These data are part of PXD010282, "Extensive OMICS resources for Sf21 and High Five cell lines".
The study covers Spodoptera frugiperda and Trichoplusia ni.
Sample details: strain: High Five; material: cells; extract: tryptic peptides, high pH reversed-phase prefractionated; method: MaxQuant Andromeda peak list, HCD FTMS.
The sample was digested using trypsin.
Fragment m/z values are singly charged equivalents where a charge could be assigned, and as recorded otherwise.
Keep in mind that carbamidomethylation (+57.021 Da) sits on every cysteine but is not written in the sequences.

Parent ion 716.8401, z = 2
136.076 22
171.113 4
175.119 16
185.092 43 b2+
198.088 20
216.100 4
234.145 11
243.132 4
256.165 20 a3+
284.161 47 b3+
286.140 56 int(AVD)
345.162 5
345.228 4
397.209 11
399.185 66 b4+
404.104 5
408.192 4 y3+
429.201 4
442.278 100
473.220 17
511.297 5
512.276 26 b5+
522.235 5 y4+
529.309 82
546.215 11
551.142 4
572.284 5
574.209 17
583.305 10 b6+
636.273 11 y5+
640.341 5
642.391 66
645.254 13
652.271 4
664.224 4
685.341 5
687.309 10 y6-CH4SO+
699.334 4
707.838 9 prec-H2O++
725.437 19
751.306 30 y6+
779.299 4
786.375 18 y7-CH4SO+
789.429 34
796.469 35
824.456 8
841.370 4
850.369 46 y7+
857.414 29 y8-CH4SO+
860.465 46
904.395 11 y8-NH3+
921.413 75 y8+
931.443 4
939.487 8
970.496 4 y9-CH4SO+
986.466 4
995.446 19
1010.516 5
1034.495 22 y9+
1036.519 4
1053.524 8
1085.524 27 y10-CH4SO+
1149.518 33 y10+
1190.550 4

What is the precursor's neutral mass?
1431.666 Da, calculated as (m/z − 1.00728) × 2.

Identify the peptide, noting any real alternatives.
(+42.01)-AAVDIAVDNNM(+15.99)NK
Probability: 99%

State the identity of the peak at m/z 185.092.
mz=185.092; ion=b2+; description=the first 2 residues (AA), charge 1+